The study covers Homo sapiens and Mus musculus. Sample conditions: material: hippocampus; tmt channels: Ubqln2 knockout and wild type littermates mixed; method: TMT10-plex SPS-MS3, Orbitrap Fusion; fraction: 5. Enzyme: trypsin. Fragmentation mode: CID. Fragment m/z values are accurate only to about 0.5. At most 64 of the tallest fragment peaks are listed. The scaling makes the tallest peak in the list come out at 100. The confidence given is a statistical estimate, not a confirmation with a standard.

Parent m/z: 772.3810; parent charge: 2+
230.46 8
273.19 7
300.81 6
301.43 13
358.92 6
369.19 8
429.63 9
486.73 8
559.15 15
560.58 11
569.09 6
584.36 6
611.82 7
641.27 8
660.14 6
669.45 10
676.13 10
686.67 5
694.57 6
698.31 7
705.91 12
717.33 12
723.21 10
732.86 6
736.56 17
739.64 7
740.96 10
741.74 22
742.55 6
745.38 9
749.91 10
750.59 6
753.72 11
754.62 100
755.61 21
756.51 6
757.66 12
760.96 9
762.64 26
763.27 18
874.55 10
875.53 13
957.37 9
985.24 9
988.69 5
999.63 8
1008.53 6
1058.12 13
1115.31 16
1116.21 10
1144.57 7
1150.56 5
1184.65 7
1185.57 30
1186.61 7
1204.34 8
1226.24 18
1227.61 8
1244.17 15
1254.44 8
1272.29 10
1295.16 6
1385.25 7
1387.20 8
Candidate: (+229.16)-AQGPSGQ(+0.98)EAESPR, 0.90
PTMs: a TMT 6/10/11-plex tag on the N-terminus and deamidation on Q7
Theoretical neutral mass: 1542.7477 Da
Bonds covered: 5 of 12
Protein match: Protein bassoon (Bsn, O88737)
Location: 111-123
Protein's organism: Mus musculus
Neutral mass: 1542.747 Da
Stretches of unproven order: A1-Q2, P4-E8, A9-E10, P12-R13
Fragment annotation:
273.19 → a1
358.92 → y3
559.15 → y5
763.27 → precursor-H2O 2+
957.37 → a8
985.24 → b8
1058.12 → y10
1115.31 → y11
1116.21 → y11 isotope
1185.57 → b10
1186.61 → b10 isotope
1254.44 → b11-H2O
1272.29 → b11